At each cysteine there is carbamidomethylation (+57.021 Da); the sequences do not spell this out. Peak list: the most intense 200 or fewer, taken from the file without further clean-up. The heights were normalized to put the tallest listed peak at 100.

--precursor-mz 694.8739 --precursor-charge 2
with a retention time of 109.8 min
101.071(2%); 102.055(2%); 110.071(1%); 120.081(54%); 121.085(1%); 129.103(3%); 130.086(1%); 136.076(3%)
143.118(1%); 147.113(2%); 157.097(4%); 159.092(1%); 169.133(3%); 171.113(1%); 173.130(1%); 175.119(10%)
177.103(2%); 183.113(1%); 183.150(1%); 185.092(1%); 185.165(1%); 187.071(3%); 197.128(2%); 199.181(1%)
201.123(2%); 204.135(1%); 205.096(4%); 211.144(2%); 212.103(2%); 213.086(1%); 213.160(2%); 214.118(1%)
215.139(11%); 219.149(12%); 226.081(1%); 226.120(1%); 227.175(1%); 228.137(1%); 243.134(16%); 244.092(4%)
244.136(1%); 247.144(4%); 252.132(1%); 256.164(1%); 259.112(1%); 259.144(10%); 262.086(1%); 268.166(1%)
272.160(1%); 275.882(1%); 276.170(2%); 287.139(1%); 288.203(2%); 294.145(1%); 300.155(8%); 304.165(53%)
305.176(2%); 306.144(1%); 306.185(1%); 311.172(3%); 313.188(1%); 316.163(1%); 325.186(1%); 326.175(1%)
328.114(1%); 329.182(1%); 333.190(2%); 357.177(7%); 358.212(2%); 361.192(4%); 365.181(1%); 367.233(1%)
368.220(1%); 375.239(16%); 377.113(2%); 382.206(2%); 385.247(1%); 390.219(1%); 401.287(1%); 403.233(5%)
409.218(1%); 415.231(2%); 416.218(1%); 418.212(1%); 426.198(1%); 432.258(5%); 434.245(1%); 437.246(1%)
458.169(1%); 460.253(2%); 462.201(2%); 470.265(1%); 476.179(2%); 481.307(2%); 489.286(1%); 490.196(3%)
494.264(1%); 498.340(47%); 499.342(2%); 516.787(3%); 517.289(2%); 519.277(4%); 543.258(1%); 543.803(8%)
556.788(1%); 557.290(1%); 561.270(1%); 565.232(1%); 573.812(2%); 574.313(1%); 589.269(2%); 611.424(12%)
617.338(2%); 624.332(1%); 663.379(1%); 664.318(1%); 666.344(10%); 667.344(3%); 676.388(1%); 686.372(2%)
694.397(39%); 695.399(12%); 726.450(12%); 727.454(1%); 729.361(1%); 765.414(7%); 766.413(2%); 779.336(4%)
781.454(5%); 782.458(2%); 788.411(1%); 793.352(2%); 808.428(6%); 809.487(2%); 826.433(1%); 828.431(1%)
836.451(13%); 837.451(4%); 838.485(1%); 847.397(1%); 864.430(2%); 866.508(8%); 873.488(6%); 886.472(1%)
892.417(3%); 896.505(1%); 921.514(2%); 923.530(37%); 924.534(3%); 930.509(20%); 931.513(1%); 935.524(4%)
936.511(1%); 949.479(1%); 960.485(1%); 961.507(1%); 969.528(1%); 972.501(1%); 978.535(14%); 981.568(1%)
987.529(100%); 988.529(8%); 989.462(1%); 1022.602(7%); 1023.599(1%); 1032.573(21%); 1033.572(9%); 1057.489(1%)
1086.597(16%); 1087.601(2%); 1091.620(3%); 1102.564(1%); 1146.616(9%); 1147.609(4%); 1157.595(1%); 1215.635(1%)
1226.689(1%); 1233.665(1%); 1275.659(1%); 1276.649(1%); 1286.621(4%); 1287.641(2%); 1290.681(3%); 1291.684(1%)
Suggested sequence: IENPVAVFSGLDK, probability 99%
PTMs: none
Chemical formula: C63H101N15O20
Mass error: -1.1 ppm
Explained intensity: 23%
Bonds covered: 9 of 12
Neutral mass: 1387.733 Da
Annotated peaks: 147.113 = y(1), 519.277 = y(5), 666.344 = y(6), 765.414 = y(7), 836.451 = y(8), 935.524 = y(9), 1032.573 = y(10), 516.787 = y(10)^2, 1146.616 = y(11), 573.812 = y(11)^2, 1275.659 = y(12), 243.134 = b(2), 357.177 = b(3), 624.332 = b(6), 129.103 = y(1)-18, 130.086 = y(1)-17, 215.139 = a(2), 329.182 = a(3), 268.166 = int PVA, 311.172 = int NPV, 367.233 = int PVAV, 382.206 = int NPVA, 102.055 = Imm-E, 120.081 = Imm-F, 121.085 = Imm-F M+1, 244.136 = b(2) M+1, 517.289 = y(10)^2 M+1, 574.313 = y(11)^2 M+1, 667.344 = y(6) M+1, 766.413 = y(7) M+1, 837.451 = y(8) M+1, 1033.572 = y(10) M+1
Likely interfering peptide: VGFVGGM[Oxidation]DIPLIR/2 at m/z 695.38, with 157.097 = b(2), 175.119 = y(1), 288.203 = y(2), 304.165 = b(3), 401.287 = y(3), 403.233 = b(4), 460.253 = b(5), 498.340 = y(4), 611.424 = y(5), 726.450 = y(6), 779.336 = b(8), 873.488 = y(7), 930.509 = y(8), 987.529 = y(9), 1086.597 = y(10), 1102.564 = b(11), 1233.665 = y(11), 1290.681 = y(12)

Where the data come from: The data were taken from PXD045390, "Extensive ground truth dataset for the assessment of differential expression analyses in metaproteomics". enzyme=trypsin. Acquisition details: instrument Orbitrap Exploris 480, fragmentation HCD.